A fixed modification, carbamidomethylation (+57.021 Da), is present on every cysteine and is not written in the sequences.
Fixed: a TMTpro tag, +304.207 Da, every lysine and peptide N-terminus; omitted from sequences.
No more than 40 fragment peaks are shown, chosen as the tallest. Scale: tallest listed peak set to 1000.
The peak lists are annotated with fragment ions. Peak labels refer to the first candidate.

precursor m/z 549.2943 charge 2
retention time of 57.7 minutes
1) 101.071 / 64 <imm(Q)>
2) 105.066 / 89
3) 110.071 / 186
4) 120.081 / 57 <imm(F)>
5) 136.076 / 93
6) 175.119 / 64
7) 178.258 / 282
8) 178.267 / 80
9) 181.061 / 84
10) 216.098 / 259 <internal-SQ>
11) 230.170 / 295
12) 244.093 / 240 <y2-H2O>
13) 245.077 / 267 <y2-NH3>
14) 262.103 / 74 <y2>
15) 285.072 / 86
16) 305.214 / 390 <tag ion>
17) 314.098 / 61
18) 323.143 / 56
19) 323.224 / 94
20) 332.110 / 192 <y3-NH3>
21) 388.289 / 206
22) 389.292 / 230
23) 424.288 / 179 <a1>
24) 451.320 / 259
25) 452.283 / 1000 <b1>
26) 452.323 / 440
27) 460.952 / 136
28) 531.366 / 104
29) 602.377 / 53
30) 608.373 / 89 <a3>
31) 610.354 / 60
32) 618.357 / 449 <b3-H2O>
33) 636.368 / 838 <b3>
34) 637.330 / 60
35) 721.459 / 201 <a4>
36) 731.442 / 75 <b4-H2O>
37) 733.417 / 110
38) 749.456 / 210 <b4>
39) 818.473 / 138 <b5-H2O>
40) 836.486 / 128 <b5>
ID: FPSISQD
Match probability: 85%
Modified residues: only the fixed ones
Chemical formula: C43[13C]7H77N9[15N]2O16
Precursor mass error: +1.4 ppm
Explained intensity: 61%
Backbone bonds with an ion: 4 of 6
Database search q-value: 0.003
Stretches of unproven order: P2-S3, Q6-D7

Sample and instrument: Sample species: Mus musculus. Sample details: material: heart. For digestion, trypsin was used. Mass spectrometer: Orbitrap Fusion Lumos. Fragmentation method: HCD.